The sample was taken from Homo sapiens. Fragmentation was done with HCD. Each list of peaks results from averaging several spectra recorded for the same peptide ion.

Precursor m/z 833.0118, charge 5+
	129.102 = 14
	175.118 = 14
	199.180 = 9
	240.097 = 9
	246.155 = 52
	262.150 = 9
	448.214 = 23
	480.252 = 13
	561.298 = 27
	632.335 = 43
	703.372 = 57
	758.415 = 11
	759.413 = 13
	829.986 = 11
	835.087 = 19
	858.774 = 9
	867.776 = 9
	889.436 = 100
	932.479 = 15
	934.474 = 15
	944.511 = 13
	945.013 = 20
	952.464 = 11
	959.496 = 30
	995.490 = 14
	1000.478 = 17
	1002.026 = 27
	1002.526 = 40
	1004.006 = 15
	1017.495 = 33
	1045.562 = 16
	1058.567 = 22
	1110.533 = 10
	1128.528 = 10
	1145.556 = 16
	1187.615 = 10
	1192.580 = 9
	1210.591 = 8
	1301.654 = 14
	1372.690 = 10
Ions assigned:
175.118: y1
246.155: y2
448.214: y4
480.252: b8++
561.298: y5
632.335: y6
703.372: y7
759.413: b6
867.776: b23+++
889.436: y9
959.496: b8
1000.478: y10-NH3
1017.495: y10
1058.567: b9
1110.533: b30+++
1128.528: y11-NH3
1145.556: y11
1187.615: b10
1301.654: b11
1372.690: b12
Top candidate: M(ox)IQRLTAEVENAKC(cam)QNSKLEAAVAQSEQQGEAALSDAR - fairly confident
Formula: C169H286N54O64S2 | Theoretical neutral mass: 4160.0226 Da | Backbone bonds with an ion: 17 of 37 | Residues whose order the peaks leave open: M1-T6, A7-E8, K13-V23, A24-E27, S35-D36